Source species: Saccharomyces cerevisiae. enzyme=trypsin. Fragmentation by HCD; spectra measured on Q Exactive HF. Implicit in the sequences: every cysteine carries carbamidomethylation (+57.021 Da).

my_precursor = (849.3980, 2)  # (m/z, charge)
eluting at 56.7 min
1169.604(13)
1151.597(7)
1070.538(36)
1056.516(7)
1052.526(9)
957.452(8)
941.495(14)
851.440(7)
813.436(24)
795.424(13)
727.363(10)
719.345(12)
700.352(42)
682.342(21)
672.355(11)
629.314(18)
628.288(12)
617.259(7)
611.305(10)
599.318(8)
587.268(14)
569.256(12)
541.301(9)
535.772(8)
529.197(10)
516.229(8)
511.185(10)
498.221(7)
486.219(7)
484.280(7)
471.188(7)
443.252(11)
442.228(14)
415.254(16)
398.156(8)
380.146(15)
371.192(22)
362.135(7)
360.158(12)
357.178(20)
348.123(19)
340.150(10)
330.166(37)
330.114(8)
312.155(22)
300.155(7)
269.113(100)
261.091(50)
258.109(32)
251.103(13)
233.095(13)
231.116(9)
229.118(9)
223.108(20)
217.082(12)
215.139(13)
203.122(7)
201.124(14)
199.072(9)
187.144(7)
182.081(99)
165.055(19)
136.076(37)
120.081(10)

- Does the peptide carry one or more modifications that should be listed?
  No.

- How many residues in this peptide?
  Length: 15 residues.

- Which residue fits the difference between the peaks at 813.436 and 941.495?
  The difference is 128.059, which corresponds to glutamine (Q), residue mass 128.059.

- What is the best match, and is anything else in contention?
    LTDIGEAIQEVMESY | 0.99

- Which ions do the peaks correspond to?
  136.076 imm(Y); 182.081 y1; 187.144 a2; 199.072 int(TD-H2O); 201.124 int(DI-CO); 203.122 int(VM-CO); 215.139 b2; 217.082 int(TD); 229.118 int(DI); 231.116 int(VM); 233.095 int(ME-CO); 251.103 y2-H2O; 258.109 int(QE); 261.091 int(ME); 269.113 y2; 300.155 int(IGE); 312.155 b3-H2O; 330.114 int(MES-H2O); 330.166 b3; 348.123 int(MES); 357.178 int(QEV); 360.158 int(EVM); 371.192 int(IQE); 380.146 y3-H2O; 398.156 y3; 415.254 a4; 442.228 int(EAIQ); 443.252 b4; 511.185 y4-H2O; 529.197 y4; 611.305 b6-H2O; 629.314 b6; 672.355 a7; 682.342 b7-H2O; 700.352 b7; 795.424 b8-H2O; 813.436 b8; 941.495 b9; 1052.526 b10-H2O; 1070.538 b10; 1151.597 b11-H2O; 1169.604 b11

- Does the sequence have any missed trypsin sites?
  None were missed.

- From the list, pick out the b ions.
  b2, b3, b4, b6, b7, b8, b9, b10 and b11.

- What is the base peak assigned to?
  That peak, m/z 269.113, is y2: the last 2 residues (SY), charge 1+.